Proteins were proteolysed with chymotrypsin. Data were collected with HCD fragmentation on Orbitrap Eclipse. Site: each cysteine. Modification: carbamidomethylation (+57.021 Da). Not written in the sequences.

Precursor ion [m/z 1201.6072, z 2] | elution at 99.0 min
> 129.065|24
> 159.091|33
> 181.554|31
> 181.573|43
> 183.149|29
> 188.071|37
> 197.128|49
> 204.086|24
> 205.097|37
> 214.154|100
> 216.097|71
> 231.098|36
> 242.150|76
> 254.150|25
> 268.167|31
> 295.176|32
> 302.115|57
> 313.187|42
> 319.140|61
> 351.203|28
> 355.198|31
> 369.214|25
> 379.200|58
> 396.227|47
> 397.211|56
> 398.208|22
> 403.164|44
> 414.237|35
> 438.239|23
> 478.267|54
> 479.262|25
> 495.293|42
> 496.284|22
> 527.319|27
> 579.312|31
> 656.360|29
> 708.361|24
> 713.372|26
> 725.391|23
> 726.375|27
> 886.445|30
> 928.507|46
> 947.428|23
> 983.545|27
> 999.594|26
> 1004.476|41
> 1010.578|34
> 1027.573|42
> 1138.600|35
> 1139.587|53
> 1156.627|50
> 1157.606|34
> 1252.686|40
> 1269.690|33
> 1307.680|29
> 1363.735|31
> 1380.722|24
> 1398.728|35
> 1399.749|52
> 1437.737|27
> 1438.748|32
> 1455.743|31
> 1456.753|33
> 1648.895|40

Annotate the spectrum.
159.091 [imm W], 205.097 [y1], 214.154 [a2], 216.097 [internal-TN], 231.098 [internal-TE], 242.150 [b2], 268.167 [internal-GPL], 295.176 [b3-18], 302.115 [y2-17], 313.187 [b3], 319.140 [y2], 355.198 [internal-GPLS], 396.227 [b4-18], 397.211 [b4-17], 403.164 [y3-17], 414.237 [b4], 495.293 [b5-18], 496.284 [b5-17], 725.391 [b7-18], 726.375 [b7-17], 928.507 [b9], 947.428 [y8], 1004.476 [y9], 1027.573 [b10], 1138.600 [b11-18], 1139.587 [b11-17], 1156.627 [b11], 1252.686 [b12-17], 1269.690 [b12], 1380.722 [b13-18], 1398.728 [b13], 1437.737 [b14-18], 1438.748 [b14-17], 1455.743 [b14], 1456.753 [b14+i], 1648.895 [b16-17]

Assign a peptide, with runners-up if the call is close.
QIATVTEKGVEIEGPLSTETNW (very strong, 99%)

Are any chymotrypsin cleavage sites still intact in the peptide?
1 (after L16).